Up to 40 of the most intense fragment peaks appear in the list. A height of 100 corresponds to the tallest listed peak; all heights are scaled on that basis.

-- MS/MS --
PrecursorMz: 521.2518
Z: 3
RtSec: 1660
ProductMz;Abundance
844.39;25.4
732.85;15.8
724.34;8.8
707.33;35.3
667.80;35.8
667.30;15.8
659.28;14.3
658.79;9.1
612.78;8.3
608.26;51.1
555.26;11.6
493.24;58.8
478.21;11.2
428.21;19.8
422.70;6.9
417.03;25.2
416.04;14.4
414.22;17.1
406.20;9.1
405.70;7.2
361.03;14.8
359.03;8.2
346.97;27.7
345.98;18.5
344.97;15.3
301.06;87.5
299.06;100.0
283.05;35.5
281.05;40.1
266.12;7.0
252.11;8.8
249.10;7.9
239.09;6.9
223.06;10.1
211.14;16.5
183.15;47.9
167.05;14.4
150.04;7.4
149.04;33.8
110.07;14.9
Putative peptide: PLQNHQHVDSSSGR (confident, 99%)
PTMs: none | Molecular formula: C63H100N24O23 | Theoretical neutral mass: 1560.7393 Da | Cleavages seen: 8 of 13 | From protein: AMMECR1-like protein (AMMECR1L, Q6DCA0) | Protein positions: 48-61 | Taxon: Homo sapiens | Residues the ladder does not order: Q3-N4, H5-Q6, S11-R14
Interpreted peaks: [(110.07, "imm H"), (183.15, "a(2)"), (211.14, "b(2)"), (252.11, "int(NH)"), (266.12, "int(HQ)"), (406.20, "y(4)"), (422.70, "y(8)²⁺"), (428.21, "b(7)²⁺"), (478.21, "y(9)-NH3²⁺"), (493.24, "y(5)"), (555.26, "y(10)²⁺"), (608.26, "y(6)"), (667.30, "y(12)-H2O²⁺"), (667.80, "y(12)-NH3²⁺"), (707.33, "y(7)"), (724.34, "y(13)-NH3²⁺"), (732.85, "y(13)²⁺"), (844.39, "y(8)")]

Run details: The biological source of the sample is Homo sapiens. Peptide fragmentation: HCD.